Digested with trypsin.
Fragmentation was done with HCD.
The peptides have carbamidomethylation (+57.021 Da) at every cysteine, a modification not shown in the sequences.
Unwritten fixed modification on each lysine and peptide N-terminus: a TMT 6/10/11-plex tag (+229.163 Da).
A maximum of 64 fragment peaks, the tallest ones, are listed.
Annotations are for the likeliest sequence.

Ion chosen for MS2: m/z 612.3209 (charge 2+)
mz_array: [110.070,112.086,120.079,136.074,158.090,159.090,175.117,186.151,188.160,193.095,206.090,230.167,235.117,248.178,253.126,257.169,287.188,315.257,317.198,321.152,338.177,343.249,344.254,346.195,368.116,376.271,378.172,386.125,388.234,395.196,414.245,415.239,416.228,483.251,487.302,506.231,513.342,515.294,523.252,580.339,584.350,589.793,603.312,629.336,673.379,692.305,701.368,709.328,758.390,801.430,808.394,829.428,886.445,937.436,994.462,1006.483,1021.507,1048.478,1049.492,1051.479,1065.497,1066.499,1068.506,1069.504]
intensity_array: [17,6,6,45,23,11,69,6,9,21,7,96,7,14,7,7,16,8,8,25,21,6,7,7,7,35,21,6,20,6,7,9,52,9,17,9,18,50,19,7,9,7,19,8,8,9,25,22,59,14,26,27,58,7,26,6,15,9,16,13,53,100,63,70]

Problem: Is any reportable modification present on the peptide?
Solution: Nope.

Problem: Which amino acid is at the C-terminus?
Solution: Arginine, i.e. R.

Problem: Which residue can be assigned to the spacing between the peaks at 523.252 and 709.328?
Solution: The two peaks differ by 186.076; this matches tryptophan (W), residue mass 186.079.

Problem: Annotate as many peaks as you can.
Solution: 175.117 [y1] | 338.177 [y2] | 395.196 [y3] | 523.252 [y5] | 709.328 [y6] | 808.394 [y7] | 937.436 [y8] | 287.188 [b1] | 416.228 [b2] | 515.294 [b3] | 701.368 [b4] | 758.390 [b5] | 829.428 [b6] | 886.445 [b7] | 1049.492 [b8] | 158.090 [y1-NH3] | 321.152 [y2-NH3] | 378.172 [y3-NH3] | 506.231 [y5-NH3] | 692.305 [y6-NH3] | 388.234 [a2] | 487.302 [a3] | 673.379 [a4] | 801.430 [a6] | 1021.507 [a8] | 603.312 [precursor-H2O++] | 112.086 [imm R-NH3] | 136.074 [imm Y] | 159.090 [imm W] | 230.167 [cleaved tag]

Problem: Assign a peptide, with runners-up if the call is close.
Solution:
1. GEVWGAGYR (0.99)

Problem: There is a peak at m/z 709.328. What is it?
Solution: Identity of m/z 709.328: y6 - the last 6 residues (WGAGYR), charge 1+.

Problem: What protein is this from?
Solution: Thyroid receptor-interacting protein 6 (Trip6, Q9Z1Y4, Mus musculus), residues 210 to 218.

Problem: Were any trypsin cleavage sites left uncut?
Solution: There are none.

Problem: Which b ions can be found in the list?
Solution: b1, b2, b3, b4, b5, b6, b7 and b8.